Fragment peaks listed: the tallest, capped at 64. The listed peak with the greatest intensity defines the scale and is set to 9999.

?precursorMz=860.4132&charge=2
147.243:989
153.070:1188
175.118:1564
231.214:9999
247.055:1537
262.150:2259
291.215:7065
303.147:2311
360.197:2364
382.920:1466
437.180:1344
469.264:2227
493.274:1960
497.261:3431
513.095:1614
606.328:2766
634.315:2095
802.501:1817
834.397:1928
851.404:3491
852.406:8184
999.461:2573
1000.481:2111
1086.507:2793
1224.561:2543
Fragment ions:
- 291.215: y1+ +K[+144.1021]
- 493.274: y3+ +SD
- 852.406: y6+ +PC[+45.9877]I
- 999.461: y7+ +F
- 1086.507: y8+ +S
- 360.197: b2+ +[+144.1021]-SQ
- 497.261: b3+ +H
- 634.315: b4+ +H
- 834.397: y6-H2O+
- 469.264: a3+
- 851.404: p-H2O++
- 247.055: PC[+45.9877] internal
Peptide call: [+144.1021]-SQHHSFPC[+45.9877]ISDK[+144.1021]
Assignment confidence: confident, 99%
Could also be: none close
Chemical formula: C68[13C]6H114N20[15N]2O21S2 | Calculated monoisotopic mass: 1718.8112 Da | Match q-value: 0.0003 | Observed mass: 1718.812 Da

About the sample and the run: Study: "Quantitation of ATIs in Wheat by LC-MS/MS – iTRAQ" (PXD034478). The study's record names Triticum aestivum and Triticum turgidum subsp. durum. Amylase/trypsin inhibitors (ATIs) were silenced in common wheat (Bobwhite, by RNAi) and durum wheat (Svevo, by CRISPR-Cas9 editing), and controls and silenced lines were compared by several LC-MS/MS quantitation approaches. In this iTRAQ dataset each durum or common wheat repetition combined the control cultivar (two channels) and one silenced line (two channels) in a 4-plex, fractionated into 12 high-pH fractions. Recorded for this sample: material: wholemeal flour (grain); extract: total extractable protein (50% 1-propanol, Tris-HCl, DTT), tryptic peptides; itraq mix: control cultivar (114, 116) and ATI-silenced line (115, 117). Enzymatic digestion was performed using trypsin. The mass spectrometer was Q Exactive HF.